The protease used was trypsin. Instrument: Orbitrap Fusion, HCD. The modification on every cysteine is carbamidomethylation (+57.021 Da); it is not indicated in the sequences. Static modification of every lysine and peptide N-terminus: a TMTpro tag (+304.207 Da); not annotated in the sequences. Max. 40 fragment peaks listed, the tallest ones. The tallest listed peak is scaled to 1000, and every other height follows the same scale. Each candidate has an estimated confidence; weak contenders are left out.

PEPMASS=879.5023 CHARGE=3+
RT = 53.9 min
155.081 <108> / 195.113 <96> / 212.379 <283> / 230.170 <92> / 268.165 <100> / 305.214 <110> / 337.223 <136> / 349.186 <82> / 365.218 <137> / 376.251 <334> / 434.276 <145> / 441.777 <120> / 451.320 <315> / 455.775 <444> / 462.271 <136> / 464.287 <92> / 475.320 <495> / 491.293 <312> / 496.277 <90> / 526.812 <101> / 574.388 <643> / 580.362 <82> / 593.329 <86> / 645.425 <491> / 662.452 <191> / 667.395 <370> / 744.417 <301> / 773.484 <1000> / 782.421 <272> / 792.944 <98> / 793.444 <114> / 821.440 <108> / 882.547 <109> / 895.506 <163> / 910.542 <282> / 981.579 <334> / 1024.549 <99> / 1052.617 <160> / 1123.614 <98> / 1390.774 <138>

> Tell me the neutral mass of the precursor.
2635.485 Da, found by subtracting 1.00728 from the m/z and multiplying the difference by 3.

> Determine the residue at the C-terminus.
That is lysine (K).

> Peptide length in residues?
Length: 20 residues.

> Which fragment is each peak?
451.320 (y1+ +K), 580.362 (y2+ +E), 667.395 (y3+ +S), 782.421 (y4+ +D), 895.506 (y5+ +I), 1024.549 (y6+ +E), 1123.614 (y7+ +V), 1390.774 (y10+ +PGI), 744.417 (y11++ +P), 792.944 (y12++ +P), 376.251 (b1+ +A), 475.320 (b2+ +V), 574.388 (b3+ +V), 645.425 (b4+ +A), 773.484 (b5+ +Q), 910.542 (b6+ +H), 455.775 (b6++), 981.579 (b7+ +A), 491.293 (b7++), 1052.617 (b8+ +A), 526.812 (b8++), 882.547 (a6+), 155.081 (internal-PG), 195.113 (internal-PP), 268.165 (internal-PGI), 349.186 (internal-PPPG), 365.218 (internal-PPGI), 462.271 (internal-PPPGI), 464.287 (internal-PPGIV), 496.277 (internal-PGIVE), 593.329 (internal-PPGIVE), 305.214 (whole tag), 793.444 (y12++ M+1)

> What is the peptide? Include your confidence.
AVVAQHAAPPPGIVEIDSEK
ID confidence: 0.99

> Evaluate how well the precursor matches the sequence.
The error is +0.8 ppm, given a calculated m/z of 879.5016.

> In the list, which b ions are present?
b1, b2, b3, b4, b5, b6, b7 and b8.